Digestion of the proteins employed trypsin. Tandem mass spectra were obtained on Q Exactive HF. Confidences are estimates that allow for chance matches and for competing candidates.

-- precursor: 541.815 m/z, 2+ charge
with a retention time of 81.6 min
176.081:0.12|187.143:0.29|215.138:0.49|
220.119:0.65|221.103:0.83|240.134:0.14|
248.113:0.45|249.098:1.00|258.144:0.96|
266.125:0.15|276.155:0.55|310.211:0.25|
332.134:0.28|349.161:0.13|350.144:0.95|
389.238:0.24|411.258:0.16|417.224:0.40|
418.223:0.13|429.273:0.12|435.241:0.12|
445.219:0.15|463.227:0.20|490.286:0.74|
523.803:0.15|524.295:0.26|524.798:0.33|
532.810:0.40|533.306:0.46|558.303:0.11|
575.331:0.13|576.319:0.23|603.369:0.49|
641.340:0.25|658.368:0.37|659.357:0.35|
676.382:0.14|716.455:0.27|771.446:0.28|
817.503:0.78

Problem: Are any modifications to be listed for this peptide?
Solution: None.

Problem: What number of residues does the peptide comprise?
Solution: The peptide is 9 residues long.

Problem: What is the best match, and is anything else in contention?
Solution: QHTLLTLEK
P(correct): 99%

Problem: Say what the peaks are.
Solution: 276.16 -> y2 | 389.24 -> y3 | 490.29 -> y4 | 603.37 -> y5 | 716.46 -> y6 | 817.50 -> y7 | 266.13 -> b2 | 258.14 -> y2-H2O | 248.11 -> b2-H2O | 249.10 -> b2-NH3 | 349.16 -> b3-H2O | 350.14 -> b3-NH3 | 463.23 -> b4-NH3 | 575.33 -> b5-H2O | 576.32 -> b5-NH3 | 676.38 -> b6-H2O | 532.81 -> precursor-H2O++ | 187.14 -> internal-TL-CO | 215.14 -> internal-TL | 429.27 -> internal-TLLT

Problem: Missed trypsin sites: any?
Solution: No missed sites.

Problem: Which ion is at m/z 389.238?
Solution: The peak at m/z 389.238 is assigned to y3, which represents the last 3 residues (LEK), charge 1+.

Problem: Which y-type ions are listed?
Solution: y2, y3, y4, y5, y6 and y7.